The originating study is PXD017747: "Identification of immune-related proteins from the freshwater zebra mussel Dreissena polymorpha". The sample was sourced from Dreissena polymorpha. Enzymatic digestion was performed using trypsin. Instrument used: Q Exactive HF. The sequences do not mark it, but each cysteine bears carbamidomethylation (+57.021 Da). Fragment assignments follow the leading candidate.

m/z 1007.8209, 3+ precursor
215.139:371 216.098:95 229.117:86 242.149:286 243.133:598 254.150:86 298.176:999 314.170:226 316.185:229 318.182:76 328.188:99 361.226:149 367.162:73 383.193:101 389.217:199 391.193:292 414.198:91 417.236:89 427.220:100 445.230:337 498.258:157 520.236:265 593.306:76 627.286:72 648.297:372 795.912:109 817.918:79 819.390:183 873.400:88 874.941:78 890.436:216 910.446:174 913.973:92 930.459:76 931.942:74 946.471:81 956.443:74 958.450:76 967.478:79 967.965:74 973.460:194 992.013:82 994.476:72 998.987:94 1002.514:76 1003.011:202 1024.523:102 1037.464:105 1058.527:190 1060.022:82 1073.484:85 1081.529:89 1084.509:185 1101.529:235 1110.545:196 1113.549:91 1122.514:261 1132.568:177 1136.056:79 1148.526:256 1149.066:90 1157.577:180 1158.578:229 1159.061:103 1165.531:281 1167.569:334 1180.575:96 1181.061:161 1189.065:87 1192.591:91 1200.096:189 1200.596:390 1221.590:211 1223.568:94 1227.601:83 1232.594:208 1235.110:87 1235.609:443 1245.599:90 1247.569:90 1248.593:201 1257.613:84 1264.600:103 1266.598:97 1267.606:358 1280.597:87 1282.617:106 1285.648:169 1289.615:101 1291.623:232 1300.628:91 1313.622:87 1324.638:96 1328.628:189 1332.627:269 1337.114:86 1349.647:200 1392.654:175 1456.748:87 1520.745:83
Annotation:
* 391.193 = y3
* 520.236 = y4
* 648.297 = y5
* 819.390 = y6
* 890.436 = y7
* 1037.464 = y8
* 1165.531 = y9
* 1264.600 = y10
* 1392.654 = y11
* 1520.745 = y12
* 874.941 = y14++
* 931.942 = y15++
* 967.478 = y16++
* 1081.529 = y18++
* 1189.065 = y20++
* 316.185 = b3
* 445.230 = b4
* 873.400 = y7-NH3
* 1101.529 = y9-CH4SO
* 1200.596 = y10-CH4SO
* 1247.569 = y10-NH3
* 1456.748 = y12-CH4SO
* 958.450 = y16-H2O++
* 1180.575 = y20-NH3++
* 1280.597 = y22-NH3++
* 298.176 = b3-H2O
* 427.220 = b4-H2O
* 498.258 = b5-H2O
* 627.286 = b6-H2O
* 417.236 = a4
* 314.170 = internal LEA
* 414.198 = internal DLAN
Candidates, best first:
* TTLEAENTDLANDLKQVQM(ox)AK(carb)QESER, probable, 90%
PTMs: oxidation on M19 and carbamylation on K21
Share of listed intensity explained: 36%
Bonds covered: 17 of 25
Protein match: Myosin motor domain-containing protein (DPMN_026642, A0A9D4RDQ0)
Protein positions: 1120-1145
Taxon: Dreissena polymorpha